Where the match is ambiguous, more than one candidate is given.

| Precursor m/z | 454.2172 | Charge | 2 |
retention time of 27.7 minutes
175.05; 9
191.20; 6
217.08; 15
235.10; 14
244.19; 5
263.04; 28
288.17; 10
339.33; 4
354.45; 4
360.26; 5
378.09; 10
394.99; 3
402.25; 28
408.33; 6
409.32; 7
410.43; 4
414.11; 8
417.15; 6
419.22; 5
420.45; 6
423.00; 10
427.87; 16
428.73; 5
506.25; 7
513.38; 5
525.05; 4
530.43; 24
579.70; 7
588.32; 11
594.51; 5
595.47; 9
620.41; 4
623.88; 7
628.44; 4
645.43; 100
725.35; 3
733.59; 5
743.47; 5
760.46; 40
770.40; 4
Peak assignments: y1+ (175.05) | y2+ (288.17) | y3+ (402.25) | y4+ (530.43) | y5+ (645.43) | y6+ (760.46) | b2+ (263.04) | b3+ (378.09) | b4+ (506.25) | b5+ (620.41) | y4-NH3+ (513.38) | y5-NH3+ (628.44) | y6-NH3+ (743.47) | b3-H2O+ (360.26) | a2+ (235.10)
Best candidate: FDDQNLR (confidence 99%)
Modifications: none
Chemical formula: C38H58N12O14
Monoisotopic mass: 906.4195 Da
Precursor error: +0.3 ppm
Cleavages seen: 6 of 6
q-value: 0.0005
Precursor neutral mass: 906.420 Da

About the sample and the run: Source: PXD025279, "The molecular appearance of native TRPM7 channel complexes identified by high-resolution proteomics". Membrane fractions solubilised with CL-47 or CL-91, antibody pull-down on Dynabeads, SDS-PAGE, in-gel trypsin digestion, nanoLC C18, Orbitrap Elite, label-free quantification. The proteins had been digested by trypsin. Acquisition instrument: LTQ Orbitrap Elite. MS2 resolution: low (0.5 m/z tolerance).